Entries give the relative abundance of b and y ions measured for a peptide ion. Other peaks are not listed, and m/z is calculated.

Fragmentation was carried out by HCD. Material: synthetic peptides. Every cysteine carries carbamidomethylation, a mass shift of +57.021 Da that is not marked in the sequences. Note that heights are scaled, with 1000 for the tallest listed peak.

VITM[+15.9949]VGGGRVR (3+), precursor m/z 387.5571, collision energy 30
175.119:85 [y1]
213.160:102 [b2]
301.180:85 [y6(2+)]
350.714:203 [y7(2+)]
424.232:153 [y8(2+)]
474.756:1000 [y9(2+)]
531.298:203 [y10(2+)]
544.331:34 [y5]
601.353:119 [y6]
700.421:68 [y7]

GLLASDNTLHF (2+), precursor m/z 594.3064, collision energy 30
166.086:10 [y1]
171.113:510 [b2]
284.197:740 [b3]
303.145:710 [y2]
355.234:100 [b4]
416.229:110 [y3]
417.193:20 [y7(2+)]
442.266:20 [b5]
452.712:10 [y8(2+)]
509.254:60 [y9(2+)]
517.277:70 [y4]
631.320:150 [y5]
746.347:170 [y6]
833.379:910 [y7]
904.416:1000 [y8]
1017.500:270 [y9]

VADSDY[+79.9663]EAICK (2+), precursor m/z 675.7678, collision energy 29
147.113:110 [y1]
171.113:500 [b2]
286.140:250 [b3]
307.143:570 [y2]
373.172:30 [b4]
420.228:180 [y3]
488.199:30 [b5]
489.686:60 [y7(2+)]
491.265:200 [y4]
533.202:230 [y8(2+)]
590.715:150 [y9(2+)]
620.307:170 [y5]
626.234:190 [y10(2+)]
731.228:10 [b6]
860.271:20 [b7]
863.337:310 [y6]
931.308:60 [b8]
978.364:360 [y7]
1044.392:30 [b9]
1065.396:660 [y8]
1180.423:1000 [y9]
1251.460:380 [y10]

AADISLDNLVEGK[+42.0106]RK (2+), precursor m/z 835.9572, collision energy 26
143.081:100 [b2]
147.113:80 [y1]
258.108:1000 [b3]
303.214:170 [y2]
371.193:320 [b4]
458.225:370 [b5]
473.319:50 [y3]
493.293:80 [y8(2+)]
530.341:650 [y4]
550.807:30 [y9(2+)]
571.309:80 [b6]
607.349:220 [y10(2+)]
650.865:540 [y11(2+)]
659.383:630 [y5]
686.336:340 [b7]
707.407:900 [y12(2+)]
758.452:690 [y6]
764.920:420 [y13(2+)]
800.439:150 [y14(2+)]
871.536:280 [y7]
913.463:230 [b9]
985.579:960 [y8]
1012.531:80 [b10]
1100.606:880 [y9]
1141.573:30 [b11]
1213.690:420 [y10]
1300.722:940 [y11]
1413.806:50 [y12]

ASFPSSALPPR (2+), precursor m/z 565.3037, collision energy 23
159.076:20 [b2]
175.119:20 [y1]
306.145:30 [b3]
369.224:380 [y3]
403.198:20 [b4]
412.735:1000 [y8(2+)]
482.309:80 [y4]
486.269:490 [y9(2+)]
490.230:20 [b5]
553.346:70 [y5]
640.378:70 [y6]
648.299:20 [b7]
727.410:90 [y7]
761.383:90 [b8]
824.462:540 [y8]
971.531:30 [y9]

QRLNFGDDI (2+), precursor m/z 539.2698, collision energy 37
132.102:1000 [y1]
247.129:440 [y2]
285.167:340 [b2]
398.251:110 [b3]
512.294:750 [b4]
659.362:170 [b5]
716.384:260 [b6]
831.411:720 [b7]
946.438:840 [b8]

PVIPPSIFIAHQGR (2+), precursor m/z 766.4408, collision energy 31
175.119:40 [y1]
197.128:340 [b2]
310.213:70 [b3]
360.199:10 [y3]
407.265:20 [b4]
497.258:10 [y4]
514.785:10 [y9(2+)]
563.312:110 [y10(2+)]
568.295:40 [y5]
611.838:1000 [y11(2+)]
668.380:40 [y12(2+)]
681.379:30 [y6]
828.448:60 [y7]
941.532:20 [y8]
1028.564:30 [y9]
1125.616:130 [y10]
1222.669:400 [y11]
1335.753:20 [y12]